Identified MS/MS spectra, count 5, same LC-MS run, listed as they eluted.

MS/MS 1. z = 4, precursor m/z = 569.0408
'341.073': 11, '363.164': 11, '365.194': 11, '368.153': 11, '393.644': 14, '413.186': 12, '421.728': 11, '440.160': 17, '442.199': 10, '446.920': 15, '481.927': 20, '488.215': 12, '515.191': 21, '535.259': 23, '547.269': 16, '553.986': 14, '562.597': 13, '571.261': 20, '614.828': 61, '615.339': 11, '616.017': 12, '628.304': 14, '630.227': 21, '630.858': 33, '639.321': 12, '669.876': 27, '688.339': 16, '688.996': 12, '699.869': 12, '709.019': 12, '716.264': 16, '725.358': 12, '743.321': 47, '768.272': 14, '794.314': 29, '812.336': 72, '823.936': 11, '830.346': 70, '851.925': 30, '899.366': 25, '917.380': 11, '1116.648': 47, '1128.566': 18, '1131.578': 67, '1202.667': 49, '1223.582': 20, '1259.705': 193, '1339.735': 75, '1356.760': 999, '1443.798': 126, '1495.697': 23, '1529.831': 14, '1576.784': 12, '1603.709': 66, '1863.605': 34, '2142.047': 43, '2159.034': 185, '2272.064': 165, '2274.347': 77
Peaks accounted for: 1202.667 [y_11], 1259.705 [y_12 +G], 1356.760 [y_13 +P], 1443.798 [y_14 +S], 481.927 [y_14+++], 851.925 [y_17++ +GDS], 688.339 [y_21+++], 413.186 [b_4], 571.261 [b_6 +GT], 628.304 [b_7 +G], 743.321 [b_8 +D], 830.346 [b_9 +S], 917.380 [b_10 +S], 1339.735 [y_13-NH3], 669.876 [y_13-H2O++], 2142.047 [y_22-H2O], 812.336 [b_9-H2O], 899.366 [b_10-H2O]
Ranking:
- LPSDGTGDSSPGSGKRTPSRSVK, 0.90
Calculated mass: 2272.1408 Da | Residues the ladder does not order: L1-P2, S3-D4, G5-T6, S13-K23

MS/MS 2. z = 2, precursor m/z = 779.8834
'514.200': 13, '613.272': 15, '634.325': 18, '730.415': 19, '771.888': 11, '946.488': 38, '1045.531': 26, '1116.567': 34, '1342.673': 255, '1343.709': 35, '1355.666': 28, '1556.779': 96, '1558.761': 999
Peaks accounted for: 730.415 [y_6], 946.488 [y_8 +SE], 1045.531 [y_9 +V], 1116.567 [y_10 +A], 1342.673 [y_12 +PE], 514.200 [b_5], 613.272 [b_6 +V], 1355.666 [b_12], 1558.761 [p]
Ranking:
- SEPEAVSEKREIQG, 0.90
Calculated mass: 1557.7635 Da | Residues the ladder does not order: S1-E2, P3-E4, S7-E8, K9-I12, Q13-G14

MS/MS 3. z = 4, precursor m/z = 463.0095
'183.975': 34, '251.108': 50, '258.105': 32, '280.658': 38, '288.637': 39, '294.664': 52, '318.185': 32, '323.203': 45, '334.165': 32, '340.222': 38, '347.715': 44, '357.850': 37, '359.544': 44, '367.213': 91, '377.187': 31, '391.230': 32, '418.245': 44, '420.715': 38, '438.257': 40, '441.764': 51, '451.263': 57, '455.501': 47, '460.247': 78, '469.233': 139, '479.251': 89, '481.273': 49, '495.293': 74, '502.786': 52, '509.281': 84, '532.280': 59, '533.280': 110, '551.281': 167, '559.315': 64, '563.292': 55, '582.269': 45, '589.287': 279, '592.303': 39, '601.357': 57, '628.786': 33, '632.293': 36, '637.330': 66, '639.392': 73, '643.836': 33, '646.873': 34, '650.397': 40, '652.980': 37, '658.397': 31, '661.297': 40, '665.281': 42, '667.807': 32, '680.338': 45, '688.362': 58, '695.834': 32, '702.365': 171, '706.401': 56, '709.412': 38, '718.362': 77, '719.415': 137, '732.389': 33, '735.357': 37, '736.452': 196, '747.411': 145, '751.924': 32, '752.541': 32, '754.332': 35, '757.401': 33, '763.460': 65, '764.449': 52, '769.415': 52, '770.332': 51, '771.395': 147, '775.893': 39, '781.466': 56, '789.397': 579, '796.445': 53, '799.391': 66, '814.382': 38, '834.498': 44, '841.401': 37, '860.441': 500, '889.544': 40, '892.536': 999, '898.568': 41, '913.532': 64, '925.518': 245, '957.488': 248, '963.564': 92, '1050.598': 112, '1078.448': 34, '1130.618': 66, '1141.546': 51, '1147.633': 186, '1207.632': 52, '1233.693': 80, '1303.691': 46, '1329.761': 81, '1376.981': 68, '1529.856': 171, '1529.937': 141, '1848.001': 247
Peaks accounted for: 460.247 [y_4], 589.287 [y_5 +E], 702.365 [y_6 +L], 789.397 [y_7 +S], 860.441 [y_8 +A], 957.488 [y_9 +P], 479.251 [y_9++], 764.449 [b_7], 892.536 [b_8 +K], 495.293 [b_9++ +P], 1147.633 [b_11 +AS], 771.395 [y_7-H2O], 367.213 [b_3-NH3], 551.281 [b_5-NH3], 747.411 [b_7-NH3], 438.257 [b_8-NH3++], 1130.618 [b_11-NH3], 736.452 [a_7]
Ranking:
- RRAPSPVKPASLERVEG, 0.90
Calculated mass: 1848.0330 Da | Residues the ladder does not order: R1-V7, R14-G17

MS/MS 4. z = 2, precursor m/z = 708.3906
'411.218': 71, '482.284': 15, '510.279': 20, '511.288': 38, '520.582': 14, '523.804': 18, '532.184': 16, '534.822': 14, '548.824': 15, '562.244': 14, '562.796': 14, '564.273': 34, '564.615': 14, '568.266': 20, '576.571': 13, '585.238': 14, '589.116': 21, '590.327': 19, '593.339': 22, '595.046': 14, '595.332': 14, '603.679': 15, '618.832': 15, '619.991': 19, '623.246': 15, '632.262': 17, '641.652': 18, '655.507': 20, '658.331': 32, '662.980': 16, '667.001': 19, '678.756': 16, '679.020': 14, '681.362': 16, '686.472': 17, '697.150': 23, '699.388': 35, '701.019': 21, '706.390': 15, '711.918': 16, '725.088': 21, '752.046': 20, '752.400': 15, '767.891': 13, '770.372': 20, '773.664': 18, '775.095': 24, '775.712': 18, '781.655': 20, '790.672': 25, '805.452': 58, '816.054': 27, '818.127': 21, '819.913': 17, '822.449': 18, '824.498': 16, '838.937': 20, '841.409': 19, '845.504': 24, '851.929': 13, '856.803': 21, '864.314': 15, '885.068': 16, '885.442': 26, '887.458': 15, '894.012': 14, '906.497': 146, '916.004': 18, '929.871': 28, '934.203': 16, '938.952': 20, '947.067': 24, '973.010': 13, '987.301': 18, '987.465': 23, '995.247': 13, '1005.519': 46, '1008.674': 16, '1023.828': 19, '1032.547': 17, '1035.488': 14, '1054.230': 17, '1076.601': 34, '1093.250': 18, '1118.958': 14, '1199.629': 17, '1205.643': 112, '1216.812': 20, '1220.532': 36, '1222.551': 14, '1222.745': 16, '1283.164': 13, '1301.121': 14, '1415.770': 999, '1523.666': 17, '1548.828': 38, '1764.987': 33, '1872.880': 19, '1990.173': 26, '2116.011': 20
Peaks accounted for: 590.327 [y_5], 805.452 [y_7 +SK], 906.497 [y_8 +T], 1076.601 [y_10 +AV], 1205.643 [y_11 +E], 411.218 [b_4], 510.279 [b_5 +V], 593.339 [b_6-H2O], 699.388 [p-H2O++], 1415.770 [p]
Ranking:
- PIEAVTSKTSNIR, 0.99
Calculated mass: 1414.7780 Da | Residues the ladder does not order: P1-I2, S7-K8, T9-R13

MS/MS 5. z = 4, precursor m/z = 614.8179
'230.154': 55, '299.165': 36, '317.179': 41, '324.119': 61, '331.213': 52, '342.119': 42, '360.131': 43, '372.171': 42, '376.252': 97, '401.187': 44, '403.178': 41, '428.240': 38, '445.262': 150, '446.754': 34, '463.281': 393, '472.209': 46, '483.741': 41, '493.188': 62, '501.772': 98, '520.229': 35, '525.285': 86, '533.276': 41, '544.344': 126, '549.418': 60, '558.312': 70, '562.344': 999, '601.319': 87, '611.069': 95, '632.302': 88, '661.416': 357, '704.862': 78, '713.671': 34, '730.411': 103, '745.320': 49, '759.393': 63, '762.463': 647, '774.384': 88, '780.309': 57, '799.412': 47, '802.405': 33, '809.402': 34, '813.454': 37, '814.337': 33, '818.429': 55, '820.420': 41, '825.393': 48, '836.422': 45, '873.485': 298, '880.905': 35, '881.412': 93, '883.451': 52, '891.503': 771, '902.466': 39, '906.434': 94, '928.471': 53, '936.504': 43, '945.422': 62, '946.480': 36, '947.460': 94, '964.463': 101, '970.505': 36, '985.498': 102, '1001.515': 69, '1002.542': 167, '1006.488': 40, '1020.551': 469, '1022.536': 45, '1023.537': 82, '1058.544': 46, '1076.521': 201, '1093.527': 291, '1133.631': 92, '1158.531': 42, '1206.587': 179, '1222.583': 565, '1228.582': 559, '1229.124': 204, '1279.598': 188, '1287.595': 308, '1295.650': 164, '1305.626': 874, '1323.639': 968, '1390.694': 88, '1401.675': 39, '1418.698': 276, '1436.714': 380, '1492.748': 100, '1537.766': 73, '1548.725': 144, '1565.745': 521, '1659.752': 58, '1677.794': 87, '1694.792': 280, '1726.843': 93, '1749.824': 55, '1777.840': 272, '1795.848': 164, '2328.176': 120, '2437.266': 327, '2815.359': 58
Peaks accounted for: 376.252 [y_3 +TKK], 463.281 [y_4 +S], 562.344 [y_5 +V], 661.416 [y_6 +V], 331.213 [y_6++], 762.463 [y_7 +T], 891.503 [y_8 +E], 1020.551 [y_9 +E], 1133.631 [y_10 +L], 1492.748 [y_13 +EET], 820.420 [y_14++ +F], 1726.843 [y_15 +S], 928.471 [y_16++ +E], 1006.488 [y_18++ +VG], 2328.176 [y_21 +TSK], 230.154 [b_2 +KT], 317.179 [b_3 +S], 445.262 [b_4 +K], 544.344 [b_5 +V], 730.411 [b_7 +GE], 1093.527 [b_10 +SFE], 1222.583 [b_11 +E], 1323.639 [b_12 +T], 1436.714 [b_13 +L], 1565.745 [b_14 +E], 1694.792 [b_15 +E], 1795.848 [b_16 +T], 632.302 [b_17+++ +V], 873.485 [y_8-H2O], 1002.542 [y_9-H2O], 501.772 [y_9-H2O++], 558.312 [y_10-H2O++], 299.165 [b_3-H2O], 428.240 [b_4-NH3], 799.412 [b_8-H2O], 946.480 [b_9-H2O], 947.460 [b_9-NH3], 1076.521 [b_10-NH3], 1305.626 [b_12-H2O], 1418.698 [b_13-H2O], 1548.725 [b_14-NH3], 774.384 [b_14-H2O++], 1677.794 [b_15-NH3], 1777.840 [b_16-H2O], 1295.650 [a_12], 1537.766 [a_14], 360.131 [int EET], 372.171 [int LEE], 493.188 [int ESFE]
Ranking:
- KTSKVGESFEETLEETVVSTKK, 0.99
Calculated mass: 2455.2694 Da | Residues the ladder does not order: T20-K22

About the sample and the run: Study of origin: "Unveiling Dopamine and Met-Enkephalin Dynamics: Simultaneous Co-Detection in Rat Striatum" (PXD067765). This one is from Rattus norvegicus. Fast-scan cyclic voltammetry at carbon microelectrodes was used to co-detect dopamine and met-enkephalin release in rat striatal slices under electrical stimulation of varying parameters. Peptides released from slices were captured on C18 microbeads and analysed by mass spectrometry to validate the enkephalin signals. Released neuropeptides captured on C18 microbeads placed on striatal slices, eluted and analysed by nanoLC-nanoESI-TIMS-MS/MS on a Bruker timsTOF Pro 2. Sample details: material: striatal slice releasate; extract: C18 microbead capture. Proteolytic digestion was not part of the sample preparation. Instrument: timsTOF Pro 2.